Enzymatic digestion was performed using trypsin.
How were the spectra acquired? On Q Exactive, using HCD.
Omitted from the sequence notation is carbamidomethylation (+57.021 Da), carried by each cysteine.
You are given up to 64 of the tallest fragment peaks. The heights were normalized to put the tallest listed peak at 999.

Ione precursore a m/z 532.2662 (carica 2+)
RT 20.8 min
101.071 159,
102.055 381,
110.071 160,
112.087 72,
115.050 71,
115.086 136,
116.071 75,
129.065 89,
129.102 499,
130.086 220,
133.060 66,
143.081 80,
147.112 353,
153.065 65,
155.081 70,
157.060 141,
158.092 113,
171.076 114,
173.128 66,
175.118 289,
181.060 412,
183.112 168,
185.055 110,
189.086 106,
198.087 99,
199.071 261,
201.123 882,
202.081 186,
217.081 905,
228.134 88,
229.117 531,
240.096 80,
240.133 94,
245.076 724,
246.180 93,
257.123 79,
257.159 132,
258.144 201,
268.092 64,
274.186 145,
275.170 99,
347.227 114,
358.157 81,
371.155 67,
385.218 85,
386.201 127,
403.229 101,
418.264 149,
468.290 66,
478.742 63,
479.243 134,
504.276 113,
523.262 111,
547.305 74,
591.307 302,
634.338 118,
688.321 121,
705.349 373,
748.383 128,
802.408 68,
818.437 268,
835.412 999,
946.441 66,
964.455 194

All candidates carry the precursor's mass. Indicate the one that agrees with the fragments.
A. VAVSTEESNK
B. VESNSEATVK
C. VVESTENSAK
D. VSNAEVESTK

Candidate B, VESNSEATVK. Matched b and y ions per candidate: 2 for A, 10 for B, 2 for C and 2 for D.

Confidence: 0.99
Peaks accounted for: y1 (147.112) | y2 (246.180) | y3 (347.227) | y4 (418.264) | y5 (547.305) | y6 (634.338) | y7 (748.383) | y8 (835.412) | y9 (964.455) | b2 (229.117) | y1-H2O (129.102) | y1-NH3 (130.086) | y9-H2O (946.441) | a2 (201.123) | parent-H2O²⁺ (523.262) | Imm-E (102.055)